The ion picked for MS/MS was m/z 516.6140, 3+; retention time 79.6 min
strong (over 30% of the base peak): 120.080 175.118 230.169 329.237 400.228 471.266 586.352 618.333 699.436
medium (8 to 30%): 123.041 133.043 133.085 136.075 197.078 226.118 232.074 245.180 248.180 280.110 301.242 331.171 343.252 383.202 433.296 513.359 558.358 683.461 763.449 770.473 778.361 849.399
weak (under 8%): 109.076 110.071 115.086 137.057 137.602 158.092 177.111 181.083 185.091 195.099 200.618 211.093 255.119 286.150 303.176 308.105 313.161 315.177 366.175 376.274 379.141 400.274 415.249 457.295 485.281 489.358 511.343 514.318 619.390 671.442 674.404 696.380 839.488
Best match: [TMT6plex]-VWAIAC[Carbamidomethyl]FAPQR
Estimated probability: 0.99
Chemical formula: C69[13C]4H111N18[15N]O16S; Calculated monoisotopic mass: 1546.8281 Da; Error: -5.1 ppm; Intensity explained: 68%; Bond coverage: 9 of 10; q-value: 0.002; Observed mass: 1546.820 Da; Residues whose order the peaks leave open: W2-A3
Peak identities:
175.118  y1
303.176  y2
400.228  y3
200.618  y3^2+
471.266  y4
618.333  y5
778.361  y6
849.399  y7
329.237  b1
586.352  b3
699.436  b4
770.473  b5
158.092  y1-NH3
286.150  y2-NH3
383.202  y3-NH3
301.242  a1
558.358  a3
671.442  a4
226.118  int(PQ)
232.074  int(AC[Carbamidomethyl])
280.110  int(C[Carbamidomethyl]F-CO)
308.105  int(C[Carbamidomethyl]F)
379.141  int(AC[Carbamidomethyl]F)
120.080  imm F
133.043  imm C(cam)
230.169  tag ion

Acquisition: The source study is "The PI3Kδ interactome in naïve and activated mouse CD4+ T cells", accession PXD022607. This sample is of Mus musculus origin. Sample conditions: material: CD4+ T cell blasts; extract: streptavidin affinity purification; mixed: p110δ-AviTag vs control pull-down, unstimulated vs TCR-stimulated. The digest was prepared with trypsin. MS instrument: Q Exactive Plus | fragmentation: HCD.